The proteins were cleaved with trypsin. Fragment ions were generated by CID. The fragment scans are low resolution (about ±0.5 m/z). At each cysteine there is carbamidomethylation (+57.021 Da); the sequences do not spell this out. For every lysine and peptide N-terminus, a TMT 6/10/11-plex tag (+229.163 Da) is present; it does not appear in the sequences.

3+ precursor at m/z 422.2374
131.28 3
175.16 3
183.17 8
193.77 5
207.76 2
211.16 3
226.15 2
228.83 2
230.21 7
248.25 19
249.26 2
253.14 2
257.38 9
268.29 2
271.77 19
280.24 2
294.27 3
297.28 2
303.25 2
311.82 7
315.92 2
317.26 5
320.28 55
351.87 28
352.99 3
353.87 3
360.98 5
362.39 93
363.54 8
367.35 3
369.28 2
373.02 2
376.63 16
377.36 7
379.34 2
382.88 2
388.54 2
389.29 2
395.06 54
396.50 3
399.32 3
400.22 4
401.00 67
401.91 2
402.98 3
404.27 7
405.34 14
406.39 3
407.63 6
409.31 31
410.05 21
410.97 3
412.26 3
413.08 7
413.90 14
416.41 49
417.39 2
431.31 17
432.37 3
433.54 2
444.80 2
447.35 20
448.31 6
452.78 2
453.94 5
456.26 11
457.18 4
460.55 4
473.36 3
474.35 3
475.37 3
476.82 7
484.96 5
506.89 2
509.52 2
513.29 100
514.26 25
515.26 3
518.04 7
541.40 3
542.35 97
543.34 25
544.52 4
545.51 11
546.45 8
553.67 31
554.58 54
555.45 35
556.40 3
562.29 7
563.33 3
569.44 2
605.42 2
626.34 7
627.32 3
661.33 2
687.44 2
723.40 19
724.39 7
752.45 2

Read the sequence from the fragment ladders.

For precursor m/z 422.2374 and charge 3+: neutral mass 1263.690 Da.

y ions: C-terminus first, starting mass water plus a proton (19.018):
y1 175.16: +156.14 = R
y3 399.32: +224.16 = tentatively H + S, order unknown
y4 456.26: +56.94 = G
y5 513.29: +57.03 = G
y6 626.34: +113.05 = L/I
y7 723.40: +97.06 = P
What is left from the last y ion to MH+: 541.30 = possibly R + R, after taking off the terminal +229.16

b series, read from the N-terminus, starting from a proton (1.007):
b1 317.26: +316.25 = S with the terminal +229.16
b3 542.35: +225.09 = tentatively P + Q, order unknown
b5 752.45: +210.10 = tentatively L/I + P, order unknown

That gives S<gap 225.09>PLGG<gap 224.16>R; these steps do not settle the rest. L = Leu or Ile.

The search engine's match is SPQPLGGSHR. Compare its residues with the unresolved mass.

Gap 225.09 -> PQ (225.111)
Gap 224.16 -> SH (224.091)
The whole peptide comes to 1263.689 Da, against 1263.690 measured.

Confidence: 0.99
Ions assigned: 175.16 -> y1 | 248.25 -> y5-H2O^2 | 257.38 -> y5^2 | 271.77 -> b3^2 | 317.26 -> b1 | 362.39 -> y7^2 | 376.63 -> b5^2 | 399.32 -> y3 | 405.34 -> b6^2 | 416.41 -> prec-H2O^3 | 456.26 -> y4 | 457.18 -> y4 13C | 513.29 -> y5 | 514.26 -> y5 13C | 542.35 -> b3 | 543.34 -> b3 13C | 626.34 -> y6 | 627.32 -> y6 13C | 723.40 -> y7 | 724.39 -> y7 13C | 752.45 -> b5